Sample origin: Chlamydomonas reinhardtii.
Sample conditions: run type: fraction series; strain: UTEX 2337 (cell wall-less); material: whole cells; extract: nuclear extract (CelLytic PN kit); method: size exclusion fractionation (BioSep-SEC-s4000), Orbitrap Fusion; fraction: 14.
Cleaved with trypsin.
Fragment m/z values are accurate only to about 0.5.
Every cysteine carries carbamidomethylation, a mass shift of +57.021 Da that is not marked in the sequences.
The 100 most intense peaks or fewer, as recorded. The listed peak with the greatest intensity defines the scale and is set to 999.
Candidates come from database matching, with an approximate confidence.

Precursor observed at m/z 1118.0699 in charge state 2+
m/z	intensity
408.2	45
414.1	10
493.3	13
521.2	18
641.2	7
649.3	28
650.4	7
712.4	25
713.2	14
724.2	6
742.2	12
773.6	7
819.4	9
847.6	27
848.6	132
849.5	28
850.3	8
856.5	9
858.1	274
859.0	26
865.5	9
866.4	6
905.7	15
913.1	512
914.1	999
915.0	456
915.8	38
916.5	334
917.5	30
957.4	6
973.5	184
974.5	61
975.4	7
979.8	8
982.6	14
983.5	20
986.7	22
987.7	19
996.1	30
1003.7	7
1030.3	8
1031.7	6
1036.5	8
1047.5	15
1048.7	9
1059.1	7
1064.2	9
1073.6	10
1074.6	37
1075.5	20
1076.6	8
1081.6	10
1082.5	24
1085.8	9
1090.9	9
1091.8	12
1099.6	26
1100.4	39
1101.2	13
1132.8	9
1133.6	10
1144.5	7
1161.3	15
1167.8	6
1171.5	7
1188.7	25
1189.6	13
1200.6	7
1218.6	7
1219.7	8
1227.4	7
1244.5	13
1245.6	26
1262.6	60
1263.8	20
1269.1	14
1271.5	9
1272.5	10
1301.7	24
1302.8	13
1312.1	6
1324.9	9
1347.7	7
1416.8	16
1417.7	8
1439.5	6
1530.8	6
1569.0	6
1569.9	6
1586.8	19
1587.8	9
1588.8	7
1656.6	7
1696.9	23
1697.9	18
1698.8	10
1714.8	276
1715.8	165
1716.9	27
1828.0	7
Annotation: y6 = 649.3; y10 = 973.5; y11 +T = 1074.6; y12 +N = 1188.7; y13 +L = 1301.7; y17 = 1714.8; y17++ = 858.1; y19++ +YI = 996.1; b3 +MLY = 408.2; b11 = 1262.6; y17-H2O = 1696.9; b8-H2O = 916.5; b11-NH3 = 1245.6; y6 isotope = 650.4; y10 isotope = 974.5; y11 isotope = 1075.5; y12 isotope = 1189.6; b11 isotope = 1263.8; y13 isotope = 1302.8; y17 isotope = 1715.8
Proposed sequence: MLYIPSNDLNTPGGISSTLNK - strong
Molecular formula: C97H159N25O33S
Calculated monoisotopic mass: 2234.1253 Da
Mass error: -0.0 ppm
Backbone bonds with an ion: 8 of 20
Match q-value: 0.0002
Taxon: Chlamydomonas reinhardtii